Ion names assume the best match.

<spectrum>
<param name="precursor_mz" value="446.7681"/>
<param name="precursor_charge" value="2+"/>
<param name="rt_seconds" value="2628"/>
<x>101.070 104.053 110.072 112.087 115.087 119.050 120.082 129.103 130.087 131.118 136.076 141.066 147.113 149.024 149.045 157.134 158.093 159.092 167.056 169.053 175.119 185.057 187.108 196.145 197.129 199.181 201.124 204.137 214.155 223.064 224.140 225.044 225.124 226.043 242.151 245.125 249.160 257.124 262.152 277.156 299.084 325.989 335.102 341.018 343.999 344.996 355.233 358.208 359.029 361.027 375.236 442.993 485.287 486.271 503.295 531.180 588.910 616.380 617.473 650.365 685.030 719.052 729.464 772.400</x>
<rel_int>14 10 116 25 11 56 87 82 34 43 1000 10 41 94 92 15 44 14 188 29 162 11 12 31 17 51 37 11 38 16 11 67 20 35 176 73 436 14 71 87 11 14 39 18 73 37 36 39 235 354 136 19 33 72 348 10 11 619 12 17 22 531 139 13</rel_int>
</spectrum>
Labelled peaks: y1 +R at 175.119 | y2 +S at 262.152 | y3 +I at 375.236 | y4 +Q at 503.295 | y5 +I at 616.380 | y6 +L at 729.464 | b2 +YL at 277.156 | y1-NH3 at 158.093 | y2-NH3 at 245.125 | y3-NH3 at 358.208 | y4-H2O at 485.287 | y4-NH3 at 486.271 | a2 at 249.160 | int. IS at 201.124 | int. IQ-CO at 214.155 | int. IQ at 242.151 | int. LIQ at 355.233 | immonium Q at 101.070 | immonium R-NH3 at 112.087 | immonium Y at 136.076
Sequence: YLIQISR
Probability correct: 0.99
Modifications: none | Molecular formula: C41H69N11O11 | Cleavages seen: 6 of 6 | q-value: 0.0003 | Neutral mass: 891.522 Da | Stretches of unproven order: none

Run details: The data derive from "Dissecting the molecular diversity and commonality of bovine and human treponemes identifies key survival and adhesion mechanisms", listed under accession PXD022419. Experimental condition: material: cell pellet. The proteins were cleaved with trypsin. Recorded on Q Exactive.